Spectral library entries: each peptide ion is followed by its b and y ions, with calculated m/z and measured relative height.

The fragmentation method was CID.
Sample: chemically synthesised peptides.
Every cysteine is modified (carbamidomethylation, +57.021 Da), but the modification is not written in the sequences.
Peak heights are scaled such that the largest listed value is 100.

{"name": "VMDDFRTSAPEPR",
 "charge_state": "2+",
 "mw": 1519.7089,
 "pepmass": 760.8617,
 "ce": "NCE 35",
 "peakList": [[272.17, 57, "y2"], [498.27, 7, "y4"], [530.78, 89, "y9 2+"], [569.30, 3, "y5"], [588.29, 35, "y10 2+"], [625.28, 1, "b11 2+"], [645.81, 2, "y11 2+"], [656.34, 4, "y6"], [711.33, 3, "y12 2+"], [865.39, 1, "b7"], [952.42, 2, "b8"], [1023.46, 8, "b9"], [1120.51, 1, "b10"], [1249.55, 100, "b11"], [1346.60, 2, "b12"]]}

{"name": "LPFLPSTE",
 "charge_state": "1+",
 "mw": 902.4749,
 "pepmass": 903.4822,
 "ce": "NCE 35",
 "peakList": [[336.14, 3, "y3"], [358.21, 41, "b3"], [433.19, 100, "y4"], [471.30, 45, "b4"], [546.28, 26, "y5"], [568.35, 8, "b5"], [655.38, 13, "b6"], [693.35, 6, "y6"], [756.43, 39, "b7"], [790.40, 19, "y7"]]}

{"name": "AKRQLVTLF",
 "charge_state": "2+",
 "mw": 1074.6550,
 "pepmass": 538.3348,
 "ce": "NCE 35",
 "peakList": [[166.09, 2, "y1"], [279.17, 9, "y2"], [348.73, 10, "b6 2+"], [356.24, 6, "b3"], [380.22, 3, "y3"], [399.25, 12, "b7 2+"], [438.77, 6, "y7 2+"], [455.80, 100, "b8 2+"], [479.29, 2, "y4"], [484.30, 1, "b4"], [597.38, 9, "b5"], [696.45, 48, "b6"], [797.50, 8, "b7"], [876.53, 3, "y7"], [910.58, 3, "b8"]]}

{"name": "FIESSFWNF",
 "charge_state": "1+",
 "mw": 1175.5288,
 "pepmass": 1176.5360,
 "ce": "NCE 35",
 "peakList": [[390.20, 4, "b3"], [466.21, 9, "y3"], [477.23, 15, "b4"], [564.27, 10, "b5"], [613.28, 13, "y4"], [700.31, 7, "y5"], [711.33, 34, "b6"], [787.34, 18, "y6"], [897.41, 82, "b7"], [916.38, 22, "y7"], [1011.46, 100, "b8"], [1029.47, 8, "y8"]]}

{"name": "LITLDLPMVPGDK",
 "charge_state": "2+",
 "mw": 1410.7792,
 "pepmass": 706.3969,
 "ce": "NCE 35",
 "peakList": [[227.18, 8, "b2"], [262.14, 1, "y2"], [319.16, 3, "y3"], [328.22, 6, "b3"], [416.21, 100, "y4"], [441.31, 3, "b4"], [515.28, 6, "y5"], [542.79, 2, "y10 2+"], [556.33, 17, "b5"], [593.31, 20, "y11 2+"], [646.32, 3, "y6"], [649.85, 19, "y12 2+"], [669.42, 36, "b6"], [743.38, 80, "y7"], [766.47, 2, "b7"], [856.46, 22, "y8"], [897.51, 5, "b8"], [971.49, 35, "y9"], [996.58, 66, "b9"], [1084.57, 10, "y10"], [1185.62, 38, "y11"], [1265.68, 2, "b12"]]}

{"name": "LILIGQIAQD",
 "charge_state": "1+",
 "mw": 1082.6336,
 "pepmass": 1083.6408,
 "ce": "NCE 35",
 "peakList": [[340.26, 2, "b3"], [446.22, 2, "y4"], [453.34, 6, "b4"], [510.36, 2, "b5"], [574.28, 2, "y5"], [631.30, 14, "y6"], [638.42, 38, "b6"], [744.39, 21, "y7"], [751.51, 75, "b7"], [822.54, 62, "b8"], [857.47, 42, "y8"], [950.60, 100, "b9"], [970.56, 2, "y9"]]}